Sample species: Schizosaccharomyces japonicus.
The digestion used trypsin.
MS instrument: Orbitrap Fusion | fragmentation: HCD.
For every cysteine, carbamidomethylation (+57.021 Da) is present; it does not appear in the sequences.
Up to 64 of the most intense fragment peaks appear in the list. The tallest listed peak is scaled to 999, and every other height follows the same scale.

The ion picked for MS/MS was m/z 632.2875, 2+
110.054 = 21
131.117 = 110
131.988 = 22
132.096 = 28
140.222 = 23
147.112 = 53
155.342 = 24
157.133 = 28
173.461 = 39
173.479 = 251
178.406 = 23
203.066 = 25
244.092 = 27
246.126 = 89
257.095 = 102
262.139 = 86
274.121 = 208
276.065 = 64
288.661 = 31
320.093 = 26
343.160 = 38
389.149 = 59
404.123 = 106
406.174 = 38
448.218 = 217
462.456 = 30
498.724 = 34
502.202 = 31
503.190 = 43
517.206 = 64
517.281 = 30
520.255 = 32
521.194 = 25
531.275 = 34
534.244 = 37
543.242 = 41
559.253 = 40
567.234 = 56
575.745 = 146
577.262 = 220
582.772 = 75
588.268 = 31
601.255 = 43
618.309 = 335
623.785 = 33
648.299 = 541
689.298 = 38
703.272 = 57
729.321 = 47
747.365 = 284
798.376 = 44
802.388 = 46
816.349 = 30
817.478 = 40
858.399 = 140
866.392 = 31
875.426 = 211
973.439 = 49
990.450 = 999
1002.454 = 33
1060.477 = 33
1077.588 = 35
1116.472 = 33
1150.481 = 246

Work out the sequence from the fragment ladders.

The precursor ion at m/z 632.2875 carries charge 2+, so its neutral mass is 1262.560 Da.

y ions read from the C-terminal end; the starting point is water plus a proton (19.018):
y1 147.112: +128.094 = K
y2 262.139: +115.027 = D
y3 448.218: +186.079 = W
y4 577.262: +129.044 = E
y5 648.299: +71.037 = A
y6 747.365: +99.066 = V
y7 875.426: +128.061 = Q
y8 990.450: +115.024 = D
y9 1150.481: +160.031 = C(+57.02)
Between the last y ion and the whole peptide (MH+): 113.09 = L/I

Starting from a proton (1.007), the b series reads from the N-terminus:
b2 274.121: +273.114 = tentatively C(+57.02) + L/I, or S + W, order unknown
b3 389.149: +115.028 = D
b4 517.206: +128.057 = Q
b 816.349: +299.143 = a gap, left open
What is left from the last b ion to MH+ less water: 429.21 = a gap, left open

For the matched peptide, LCDQVAEWDK, the calculated mass is 1262.560 Da. Note that the steps do not separate L from I.

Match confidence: almost certain, 99%
Assignments:
- 147.112: y1
- 262.139: y2
- 448.218: y3
- 577.262: y4
- 648.299: y5
- 747.365: y6
- 875.426: y7
- 990.450: y8
- 1150.481: y9
- 575.745: y9++
- 274.121: b2
- 389.149: b3
- 517.206: b4
- 816.349: b7
- 559.253: y4-H2O
- 858.399: y7-NH3
- 567.234: y9-NH3++
- 246.126: a2
- 244.092: DQ internal
- 276.065: CD internal
- 343.160: DQV internal
- 404.123: CDQ internal
- 503.190: CDQV internal